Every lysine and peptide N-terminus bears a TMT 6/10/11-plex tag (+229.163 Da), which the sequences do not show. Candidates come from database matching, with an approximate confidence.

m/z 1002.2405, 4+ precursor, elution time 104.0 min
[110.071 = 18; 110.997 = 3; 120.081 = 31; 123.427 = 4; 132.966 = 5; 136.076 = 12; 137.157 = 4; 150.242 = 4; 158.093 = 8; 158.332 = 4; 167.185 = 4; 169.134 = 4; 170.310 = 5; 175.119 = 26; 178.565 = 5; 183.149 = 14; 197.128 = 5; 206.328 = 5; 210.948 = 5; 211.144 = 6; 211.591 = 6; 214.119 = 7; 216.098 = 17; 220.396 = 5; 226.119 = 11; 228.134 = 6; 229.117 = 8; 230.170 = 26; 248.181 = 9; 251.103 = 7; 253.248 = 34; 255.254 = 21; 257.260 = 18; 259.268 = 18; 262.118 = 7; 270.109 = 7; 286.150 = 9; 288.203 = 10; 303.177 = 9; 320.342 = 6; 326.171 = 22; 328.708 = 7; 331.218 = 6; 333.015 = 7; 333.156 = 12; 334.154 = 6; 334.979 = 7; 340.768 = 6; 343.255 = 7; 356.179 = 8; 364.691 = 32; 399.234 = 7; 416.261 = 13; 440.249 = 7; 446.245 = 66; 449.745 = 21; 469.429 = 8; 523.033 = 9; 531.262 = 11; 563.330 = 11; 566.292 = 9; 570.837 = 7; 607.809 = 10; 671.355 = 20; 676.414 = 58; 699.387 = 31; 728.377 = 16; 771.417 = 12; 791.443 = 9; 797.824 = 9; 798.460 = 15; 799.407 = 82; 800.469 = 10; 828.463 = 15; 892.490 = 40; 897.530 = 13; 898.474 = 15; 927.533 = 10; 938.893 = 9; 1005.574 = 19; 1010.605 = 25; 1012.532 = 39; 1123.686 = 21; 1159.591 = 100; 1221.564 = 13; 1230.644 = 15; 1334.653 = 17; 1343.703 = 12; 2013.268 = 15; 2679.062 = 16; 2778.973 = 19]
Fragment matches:
120.081 → immonium F
136.076 → immonium Y
158.093 → y1-NH3
175.119 → y1
183.149 → internal-PI-CO
211.144 → internal-PI
214.119 → internal-VN
216.098 → internal-SQ
226.119 → internal-PQ
228.134 → internal-GAV
229.117 → internal-ID
230.170 → tag ion
262.118 → internal-NF
286.150 → y2-NH3
303.177 → y2
326.171 → internal-PID
331.218 → b1
333.156 → internal-NFA
399.234 → y3-NH3
416.261 → y3
446.245 → b2
563.330 → y4
671.355 → b4
676.414 → y5
728.377 → b5
771.417 → a6
791.443 → y6
799.407 → b6
892.490 → y7
898.474 → b7
1005.574 → y8
1012.532 → b8
1159.591 → b9
1230.644 → b10
1343.703 → b11
Possible peptides: {"TDPQGAVNFALMMSQM[+15.9949]EGGSPIDYNTITDLFLQR": "35%", "TDPQGAVNFALMM[+15.9949]SQMEGGSPIDYNTITDLFLQR": "35%", "TDPQGAVNFALM[+15.9949]MSQMEGGSPIDYNTITDLFLQR": "30%"}
Observed mass: 4004.933 Da

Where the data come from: Derived from Lathyrus oleraceus subsp. oleraceus. Sample details: material: seed protein isolate. The digesting enzyme was trypsin. Instrument: Q Exactive.